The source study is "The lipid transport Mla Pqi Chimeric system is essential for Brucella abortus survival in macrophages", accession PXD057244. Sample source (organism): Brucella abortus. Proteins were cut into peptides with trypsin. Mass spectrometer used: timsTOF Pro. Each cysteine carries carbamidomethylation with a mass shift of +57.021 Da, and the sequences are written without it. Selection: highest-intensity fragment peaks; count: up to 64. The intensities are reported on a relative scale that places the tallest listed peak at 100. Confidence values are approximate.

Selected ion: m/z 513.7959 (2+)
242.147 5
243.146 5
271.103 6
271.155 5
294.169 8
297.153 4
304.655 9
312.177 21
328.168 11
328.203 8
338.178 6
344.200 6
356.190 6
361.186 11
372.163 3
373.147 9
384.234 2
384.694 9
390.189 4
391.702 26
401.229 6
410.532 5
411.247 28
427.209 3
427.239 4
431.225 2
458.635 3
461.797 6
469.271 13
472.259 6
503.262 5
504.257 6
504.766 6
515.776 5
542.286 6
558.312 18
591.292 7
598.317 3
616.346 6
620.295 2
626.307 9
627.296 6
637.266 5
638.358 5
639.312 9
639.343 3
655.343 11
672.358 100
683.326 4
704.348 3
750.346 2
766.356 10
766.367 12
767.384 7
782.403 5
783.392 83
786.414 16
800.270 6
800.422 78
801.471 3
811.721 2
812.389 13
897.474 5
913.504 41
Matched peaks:
* 312.18 = y2
* 411.25 = y3
* 558.31 = y4
* 672.36 = y5
* 800.42 = y6
* 913.50 = y7
* 469.27 = b4
* 616.35 = b5
* 294.17 = y2-H2O
* 655.34 = y5-NH3
* 328.17 = y5-NH3++
* 783.39 = y6-NH3
* 361.19 = int NFV
* 503.26 = int LQNF
Proposed peptide: LLQNFVHR
Conf.: 99%
Lower-ranked matches: n/a
Modifications: none
Mass error: +0.2 ppm
Bonds covered: 6 of 7
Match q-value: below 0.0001
Protein's organism: Brucella abortus
Observed mass: 1025.577 Da